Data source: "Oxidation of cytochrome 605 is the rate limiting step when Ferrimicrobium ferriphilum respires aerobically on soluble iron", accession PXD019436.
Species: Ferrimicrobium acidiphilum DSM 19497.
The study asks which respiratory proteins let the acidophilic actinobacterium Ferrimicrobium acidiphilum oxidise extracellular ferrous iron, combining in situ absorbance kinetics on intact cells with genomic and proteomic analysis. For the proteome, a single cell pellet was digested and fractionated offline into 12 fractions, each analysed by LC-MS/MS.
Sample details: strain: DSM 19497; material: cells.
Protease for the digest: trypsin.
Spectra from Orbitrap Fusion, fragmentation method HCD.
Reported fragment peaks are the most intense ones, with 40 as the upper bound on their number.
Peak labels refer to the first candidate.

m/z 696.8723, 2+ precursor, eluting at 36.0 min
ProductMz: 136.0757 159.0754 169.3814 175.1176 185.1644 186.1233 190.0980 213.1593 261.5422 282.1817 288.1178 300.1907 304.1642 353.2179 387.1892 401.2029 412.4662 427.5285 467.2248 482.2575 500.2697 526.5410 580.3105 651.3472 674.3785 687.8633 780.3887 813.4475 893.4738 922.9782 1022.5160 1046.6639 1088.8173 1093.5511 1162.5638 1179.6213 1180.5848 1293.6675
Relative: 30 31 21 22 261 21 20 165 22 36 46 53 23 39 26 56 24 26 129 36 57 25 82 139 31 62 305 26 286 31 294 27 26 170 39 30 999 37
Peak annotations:
1180.5848 → y10
780.3887 → y6
1022.5160 → y8
893.4738 → y7
185.1644 → a2
1093.5511 → y9
213.1593 → b2
651.3472 → y5
467.2248 → y3
580.3105 → y4
687.8633 → parent-H2O++
500.2697 → b5
401.2029 → internal LSAE
300.1907 → b3
288.1178 → internal SAE
353.2179 → b4-H2O
1162.5638 → y10-H2O
1293.6675 → y11
482.2575 → b5-H2O
282.1817 → b3-H2O
159.0754 → internal SA
136.0757 → Imm-Y
304.1642 → y2
175.1176 → y1
Best candidate: VLSAEIEALYER
Certainty: very strong
Next best: -
Mods: none
Theoretical neutral mass: 1391.7296 Da
Intensity explained: 91%
Bonds covered: 11 of 11
Species: Ferrimicrobium acidiphilum